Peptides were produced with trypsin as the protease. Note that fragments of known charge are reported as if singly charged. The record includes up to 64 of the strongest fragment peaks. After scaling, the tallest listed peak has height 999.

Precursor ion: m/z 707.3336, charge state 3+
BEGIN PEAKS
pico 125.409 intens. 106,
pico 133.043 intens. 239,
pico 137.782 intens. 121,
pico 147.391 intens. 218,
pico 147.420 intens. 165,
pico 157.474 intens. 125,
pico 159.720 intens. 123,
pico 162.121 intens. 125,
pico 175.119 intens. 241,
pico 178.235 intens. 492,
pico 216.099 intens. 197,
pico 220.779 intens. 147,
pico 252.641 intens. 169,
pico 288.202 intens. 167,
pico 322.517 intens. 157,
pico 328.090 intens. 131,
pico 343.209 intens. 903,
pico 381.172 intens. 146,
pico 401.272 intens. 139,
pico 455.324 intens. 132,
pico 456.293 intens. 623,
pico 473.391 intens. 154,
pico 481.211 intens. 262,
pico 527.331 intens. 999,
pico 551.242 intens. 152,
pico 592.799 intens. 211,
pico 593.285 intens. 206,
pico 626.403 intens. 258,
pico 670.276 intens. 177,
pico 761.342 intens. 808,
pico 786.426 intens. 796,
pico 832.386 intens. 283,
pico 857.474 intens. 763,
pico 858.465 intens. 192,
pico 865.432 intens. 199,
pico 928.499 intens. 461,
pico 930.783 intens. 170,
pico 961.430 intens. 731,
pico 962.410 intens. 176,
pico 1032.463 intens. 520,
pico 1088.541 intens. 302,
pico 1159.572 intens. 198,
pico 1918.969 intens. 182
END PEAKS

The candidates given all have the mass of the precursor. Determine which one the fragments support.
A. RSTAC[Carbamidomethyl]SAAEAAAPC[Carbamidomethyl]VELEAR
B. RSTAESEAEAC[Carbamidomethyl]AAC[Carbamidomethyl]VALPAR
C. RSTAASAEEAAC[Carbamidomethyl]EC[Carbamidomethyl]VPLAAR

RSTAESEAEAC[Carbamidomethyl]AAC[Carbamidomethyl]VALPAR, listed as B. Totals of matched b and y ions: 1 for A, 16 for B and 4 for C.

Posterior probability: 0.99
Marked peaks:
133.04: C(cam) immonium
175.12: y1
343.21: y3
381.17: b7++
456.29: y4
481.21: b9++
527.33: y5
626.40: y6
761.34: b7
786.43: y7
832.39: b8
857.47: y8
928.50: y9
961.43: b9
1032.46: b10
1088.54: y10
1159.57: y11